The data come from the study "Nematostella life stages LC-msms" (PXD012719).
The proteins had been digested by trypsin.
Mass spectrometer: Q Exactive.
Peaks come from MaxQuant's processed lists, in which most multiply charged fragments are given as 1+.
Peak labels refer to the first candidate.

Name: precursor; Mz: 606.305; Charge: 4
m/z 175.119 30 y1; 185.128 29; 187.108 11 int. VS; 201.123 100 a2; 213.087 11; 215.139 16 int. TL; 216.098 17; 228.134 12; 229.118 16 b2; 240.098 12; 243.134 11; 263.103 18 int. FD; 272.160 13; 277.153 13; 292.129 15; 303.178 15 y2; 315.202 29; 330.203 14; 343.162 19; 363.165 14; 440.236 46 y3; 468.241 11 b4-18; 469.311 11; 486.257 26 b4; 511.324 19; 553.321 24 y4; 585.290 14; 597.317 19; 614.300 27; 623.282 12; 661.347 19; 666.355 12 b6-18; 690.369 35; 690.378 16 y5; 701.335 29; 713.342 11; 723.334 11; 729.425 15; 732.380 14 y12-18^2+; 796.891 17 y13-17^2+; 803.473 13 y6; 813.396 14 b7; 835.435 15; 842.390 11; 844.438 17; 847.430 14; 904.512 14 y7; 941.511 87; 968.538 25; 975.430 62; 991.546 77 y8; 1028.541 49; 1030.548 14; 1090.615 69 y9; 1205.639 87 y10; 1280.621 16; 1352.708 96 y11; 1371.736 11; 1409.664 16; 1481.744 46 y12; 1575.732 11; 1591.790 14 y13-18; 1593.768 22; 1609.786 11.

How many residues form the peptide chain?
Peptide length = 20 residues.

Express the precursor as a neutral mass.
2421.191 Da, which is the difference m/z − 1.00728 multiplied by 4.

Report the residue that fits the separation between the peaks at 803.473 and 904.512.
The gap comes to 101.039. The residue that fits is threonine (T), residue mass 101.048.

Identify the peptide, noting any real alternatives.
DIKEPTEQEFDVSTLHLHQR [confident]

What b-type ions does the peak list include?
b2, b4 and b7.

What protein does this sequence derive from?
Peptidase S1 domain-containing protein (NEMVEDRAFT_v1g14817, A7SXH0), residues 80 to 99.